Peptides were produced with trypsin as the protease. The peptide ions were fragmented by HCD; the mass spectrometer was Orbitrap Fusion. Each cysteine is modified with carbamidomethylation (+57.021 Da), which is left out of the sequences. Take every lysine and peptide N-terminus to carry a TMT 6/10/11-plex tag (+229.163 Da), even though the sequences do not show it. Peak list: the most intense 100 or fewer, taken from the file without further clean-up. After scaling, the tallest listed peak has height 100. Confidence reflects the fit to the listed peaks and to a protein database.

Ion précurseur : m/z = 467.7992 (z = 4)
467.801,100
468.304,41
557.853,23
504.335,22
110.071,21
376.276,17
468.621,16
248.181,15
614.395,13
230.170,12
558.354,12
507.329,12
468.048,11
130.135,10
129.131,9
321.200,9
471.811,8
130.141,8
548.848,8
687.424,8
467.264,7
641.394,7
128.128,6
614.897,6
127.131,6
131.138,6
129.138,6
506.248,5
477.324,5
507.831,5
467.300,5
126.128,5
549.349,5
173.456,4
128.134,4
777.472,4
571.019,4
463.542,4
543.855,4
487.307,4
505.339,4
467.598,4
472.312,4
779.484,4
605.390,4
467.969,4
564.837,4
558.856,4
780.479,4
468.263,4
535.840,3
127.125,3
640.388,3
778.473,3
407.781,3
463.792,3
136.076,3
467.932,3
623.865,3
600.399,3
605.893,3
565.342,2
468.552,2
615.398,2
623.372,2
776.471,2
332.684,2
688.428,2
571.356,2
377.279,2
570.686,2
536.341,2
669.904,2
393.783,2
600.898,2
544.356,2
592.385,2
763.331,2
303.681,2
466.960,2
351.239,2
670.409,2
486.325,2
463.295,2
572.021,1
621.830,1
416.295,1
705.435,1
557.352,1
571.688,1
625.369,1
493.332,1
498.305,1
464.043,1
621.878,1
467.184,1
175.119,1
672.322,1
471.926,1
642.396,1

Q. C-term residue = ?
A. Lysine, symbol K.

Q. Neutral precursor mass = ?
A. 1867.168 Da, from (m/z − 1.00728) × 4.

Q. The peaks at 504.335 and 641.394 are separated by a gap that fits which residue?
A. The gap comes to 137.059. The residue that fits is histidine (H), residue mass 137.059.

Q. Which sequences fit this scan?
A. KNIQATLHQK, probability 99%

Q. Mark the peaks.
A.
* 376.276 = y1
* 504.335 = y2
* 641.394 = y3
* 321.200 = y3²⁺
* 351.239 = b2²⁺
* 407.781 = b3²⁺
* 471.811 = b4²⁺
* 507.329 = b5²⁺
* 557.853 = b6²⁺
* 614.395 = b7²⁺
* 498.305 = b9³⁺
* 486.325 = y2-H2O
* 487.307 = y2-NH3
* 548.848 = b6-H2O²⁺
* 605.390 = b7-H2O²⁺
* 463.295 = precursor-H2O⁴⁺
* 463.542 = precursor-NH3⁴⁺
* 467.801 = precursor⁴⁺
* 110.071 = H immonium
* 230.170 = tag ion
* 126.128 = reporter
* 127.125 = reporter
* 127.131 = reporter
* 128.128 = reporter
* 128.134 = reporter
* 129.131 = reporter
* 129.138 = reporter
* 130.135 = reporter
* 130.141 = reporter
* 131.138 = reporter
* 377.279 = y1 13C
* 463.792 = precursor-NH3⁴⁺ 13C
* 464.043 = precursor-NH3⁴⁺ 13C2
* 468.048 = precursor⁴⁺ 13C
* 472.312 = b4²⁺ 13C
* 505.339 = y2 13C
* 507.831 = b5²⁺ 13C
* 549.349 = b6-H2O²⁺ 13C
* 558.354 = b6²⁺ 13C
* 558.856 = b6²⁺ 13C2
* 605.893 = b7-H2O²⁺ 13C
* 614.897 = b7²⁺ 13C
* 615.398 = b7²⁺ 13C2
* 642.396 = y3 13C

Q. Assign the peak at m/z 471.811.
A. The peak at m/z 471.811 comes from b4²⁺, that is, the first 4 residues (KNIQ), charge 2+.

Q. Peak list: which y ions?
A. y1, y2 and y3.

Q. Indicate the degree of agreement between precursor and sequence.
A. The m/z should be 467.7976 in theory, so the error is +3.5 ppm.

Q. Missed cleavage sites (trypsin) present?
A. The count is 1, after K1.